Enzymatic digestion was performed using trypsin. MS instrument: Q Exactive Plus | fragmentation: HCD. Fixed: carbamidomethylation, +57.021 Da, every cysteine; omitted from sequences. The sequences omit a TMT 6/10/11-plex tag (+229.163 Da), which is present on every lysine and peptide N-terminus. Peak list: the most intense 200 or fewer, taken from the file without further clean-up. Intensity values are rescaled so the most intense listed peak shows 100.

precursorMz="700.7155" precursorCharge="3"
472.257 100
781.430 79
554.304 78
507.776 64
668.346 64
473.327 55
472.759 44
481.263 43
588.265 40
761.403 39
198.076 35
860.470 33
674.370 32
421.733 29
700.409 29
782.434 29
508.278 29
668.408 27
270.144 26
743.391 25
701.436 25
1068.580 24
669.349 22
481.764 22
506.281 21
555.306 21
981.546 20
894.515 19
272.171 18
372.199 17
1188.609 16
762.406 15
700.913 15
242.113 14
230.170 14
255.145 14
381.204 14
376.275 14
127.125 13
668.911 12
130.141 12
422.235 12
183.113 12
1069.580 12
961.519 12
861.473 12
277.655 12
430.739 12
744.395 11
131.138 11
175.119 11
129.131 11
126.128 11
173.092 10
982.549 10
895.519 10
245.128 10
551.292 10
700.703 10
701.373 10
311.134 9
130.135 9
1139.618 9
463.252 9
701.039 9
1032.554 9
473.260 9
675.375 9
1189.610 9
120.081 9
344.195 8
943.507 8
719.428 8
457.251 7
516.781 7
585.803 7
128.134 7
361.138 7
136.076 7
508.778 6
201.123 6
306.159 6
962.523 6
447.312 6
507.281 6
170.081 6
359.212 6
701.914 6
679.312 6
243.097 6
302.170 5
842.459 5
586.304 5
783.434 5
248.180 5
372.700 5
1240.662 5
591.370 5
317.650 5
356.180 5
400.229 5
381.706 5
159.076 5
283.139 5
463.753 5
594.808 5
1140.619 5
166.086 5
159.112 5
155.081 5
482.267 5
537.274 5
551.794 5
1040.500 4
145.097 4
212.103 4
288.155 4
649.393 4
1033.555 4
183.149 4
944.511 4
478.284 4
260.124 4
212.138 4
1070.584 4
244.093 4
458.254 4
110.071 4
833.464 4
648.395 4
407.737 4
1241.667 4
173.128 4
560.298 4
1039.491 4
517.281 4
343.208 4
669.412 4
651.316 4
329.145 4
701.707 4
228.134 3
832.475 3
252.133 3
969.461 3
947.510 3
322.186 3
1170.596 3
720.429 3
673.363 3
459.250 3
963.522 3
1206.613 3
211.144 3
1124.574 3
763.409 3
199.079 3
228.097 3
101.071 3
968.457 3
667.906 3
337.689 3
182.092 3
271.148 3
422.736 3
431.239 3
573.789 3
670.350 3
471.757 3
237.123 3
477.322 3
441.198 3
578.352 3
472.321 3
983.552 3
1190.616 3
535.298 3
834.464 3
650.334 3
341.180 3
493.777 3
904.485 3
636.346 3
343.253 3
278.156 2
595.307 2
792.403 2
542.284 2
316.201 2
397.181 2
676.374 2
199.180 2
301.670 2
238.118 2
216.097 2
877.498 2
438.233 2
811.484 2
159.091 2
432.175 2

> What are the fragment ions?
175.119	y1 +R
272.171	y2 +P
343.208	y3 +A
400.229	y4 +G
457.251	y5 +G
554.304	y6 +P
277.655	y6++
668.346	y7 +N
781.430	y8 +L
894.515	y9 +I
981.546	y10 +S
1068.580	y11 +S
1139.618	y12 +A
1240.662	y13 +T
359.212	b1 +E
506.281	b2 +F
674.370	b4 +PA
761.403	b5 +S
860.470	b6 +V
961.519	b7 +T
1032.554	b8 +A
1206.613	b10 +SS
255.145	y2-NH3
537.274	y6-NH3
651.316	y7-NH3
743.391	b5-H2O
842.459	b6-H2O
943.507	b7-H2O
1188.609	b10-H2O
478.284	a2
832.475	a6
145.097	internal TA-CO
155.081	internal PG
159.076	internal AS
173.092	internal TA
173.128	internal VT-CO
183.113	internal VT-H2O
201.123	internal VT
212.103	internal NP
228.134	internal LN
242.113	internal TAS-H2O
245.128	internal FP
260.124	internal TAS
270.144	internal SVT-H2O
283.139	internal PGGA
288.155	internal SVT
120.081	imm(F)
230.170	intact tag
126.128	reporter
127.125	reporter
128.134	reporter
129.131	reporter
130.135	reporter
130.141	reporter
131.138	reporter
271.148	internal SVT-H2O 13C
278.156	y6++ 13C
458.254	y5 13C
507.281	b2 13C
555.306	y6 13C
669.349	y7 13C
670.350	y7 13C2
675.375	b4 13C
676.374	b4 13C2
744.395	b5-H2O 13C
762.406	b5 13C
763.409	b5 13C2
782.434	y8 13C
783.434	y8 13C2
861.473	b6 13C
895.519	y9 13C
944.511	b7-H2O 13C
962.523	b7 13C
963.522	b7 13C2
982.549	y10 13C
983.552	y10 13C2
1033.555	b8 13C
1069.580	y11 13C
1070.584	y11 13C2
1140.619	y12 13C
1189.610	b10-H2O 13C
1190.616	b10-H2O 13C2
1241.667	y13 13C

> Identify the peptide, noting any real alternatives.
EFPASVTASSILNPGGAPR (prob. 99%)

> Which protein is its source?
histidine kinase (E8L03_00315, A0ABX6NB41), residues 266 to 284 (other genes whose proteins hold it: 1).

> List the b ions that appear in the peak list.
b1, b2, b4, b5, b6, b7, b8 and b10.

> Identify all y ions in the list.
y1, y2, y3, y4, y5, y6, y7, y8, y9, y10, y11, y12 and y13.